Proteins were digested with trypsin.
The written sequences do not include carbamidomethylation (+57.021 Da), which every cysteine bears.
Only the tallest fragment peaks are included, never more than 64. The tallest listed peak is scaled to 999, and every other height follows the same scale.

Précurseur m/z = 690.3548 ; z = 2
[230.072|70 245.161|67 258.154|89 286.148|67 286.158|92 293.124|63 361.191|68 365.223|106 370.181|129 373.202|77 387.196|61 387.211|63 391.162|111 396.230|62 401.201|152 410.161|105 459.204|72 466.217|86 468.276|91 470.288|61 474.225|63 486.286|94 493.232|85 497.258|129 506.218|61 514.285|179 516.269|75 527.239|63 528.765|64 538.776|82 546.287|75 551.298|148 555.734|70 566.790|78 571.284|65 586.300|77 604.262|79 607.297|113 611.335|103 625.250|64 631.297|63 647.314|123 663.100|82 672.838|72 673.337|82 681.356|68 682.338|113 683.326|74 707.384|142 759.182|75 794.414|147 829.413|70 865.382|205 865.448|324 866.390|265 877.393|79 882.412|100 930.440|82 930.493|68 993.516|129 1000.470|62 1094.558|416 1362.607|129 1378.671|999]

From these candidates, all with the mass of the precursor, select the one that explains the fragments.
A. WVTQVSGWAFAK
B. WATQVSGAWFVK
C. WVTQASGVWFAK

C

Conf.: very high
Fragment ions: 286.158 b2, 365.223 y3, 387.196 b3, 497.258 y9^2, 538.776 y10-H2O^2, 551.298 y4, 586.300 b5, 673.337 b6, 681.356 prec-H2O^2, 707.384 y6, 794.414 y7, 829.413 b8, 865.448 y8, 993.516 y9, 1094.558 y10